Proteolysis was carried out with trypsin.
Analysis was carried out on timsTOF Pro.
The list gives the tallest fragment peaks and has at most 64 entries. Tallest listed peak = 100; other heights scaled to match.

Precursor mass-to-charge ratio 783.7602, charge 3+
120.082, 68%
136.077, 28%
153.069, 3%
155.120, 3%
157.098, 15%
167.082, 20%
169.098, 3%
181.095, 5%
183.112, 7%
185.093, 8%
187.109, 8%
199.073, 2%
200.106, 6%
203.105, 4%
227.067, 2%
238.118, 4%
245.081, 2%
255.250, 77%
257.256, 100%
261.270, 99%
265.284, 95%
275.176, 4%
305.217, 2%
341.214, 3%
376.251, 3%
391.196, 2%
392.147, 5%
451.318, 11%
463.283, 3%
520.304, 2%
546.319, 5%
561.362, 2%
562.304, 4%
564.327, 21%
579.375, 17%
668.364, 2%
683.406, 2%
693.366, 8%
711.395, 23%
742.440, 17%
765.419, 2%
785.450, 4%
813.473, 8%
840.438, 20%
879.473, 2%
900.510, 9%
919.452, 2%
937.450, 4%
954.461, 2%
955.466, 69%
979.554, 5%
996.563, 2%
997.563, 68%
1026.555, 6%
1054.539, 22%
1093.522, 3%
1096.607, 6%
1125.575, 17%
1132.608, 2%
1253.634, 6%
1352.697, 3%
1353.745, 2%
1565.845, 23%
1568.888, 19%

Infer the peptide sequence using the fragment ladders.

Precursor (3+) at m/z 783.7602: neutral mass 2348.259 Da.

y series (read from the C-terminus; start 19.018, water plus a proton):
y1 451.318: +432.300 = K(+304.21)
y2 579.375: +128.057 = Q
y3 742.440: +163.065 = Y
y4 813.473: +71.033 = A
y5 900.510: +87.037 = S
y6 997.563: +97.053 = P
Gap between the last y ion and the whole peptide (MH+): 1351.70 = a gap (residues unknown)

b-ion series, N-terminus onward, starting at 1.007 (a proton):
b1 376.251: +375.244 = A with the terminal +304.21
b2 463.283: +87.032 = S
b3 564.327: +101.044 = T
b4 711.395: +147.068 = F
b5 840.438: +129.043 = E
b6 955.466: +115.028 = D
b7 1054.539: +99.073 = V
b8 1125.575: +71.036 = A
b9 1253.634: +128.059 = Q
b10 1352.697: +99.063 = V

The peptide matched here is (+304.21)-ASTFEDVAQVPSAYQK(+304.21); its mass is calculated as 2348.251 Da.

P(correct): 99%
Peak labels: b6+ = 955.466; y6+ = 997.563; Imm-F = 120.082; Imm-Y = 136.077; b4+ = 711.395; b7+ = 1054.539; b3+ = 564.327; b5+ = 840.438; int. PS-H2O = 167.082; b8+ = 1125.575; y2+ = 579.375; y3+ = 742.440; int. PS-CO = 157.098; y1+ = 451.318; y5+ = 900.510; int. PS = 185.093; y4+ = 813.473; b9+ = 1253.634; int. FED = 392.147; y6-H2O+ = 979.554; b3-H2O+ = 546.319; b6-H2O+ = 937.450; b10+ = 1352.697; b1+ = 376.251; b2+ = 463.283; a4+ = 683.406; y2-H2O+ = 561.362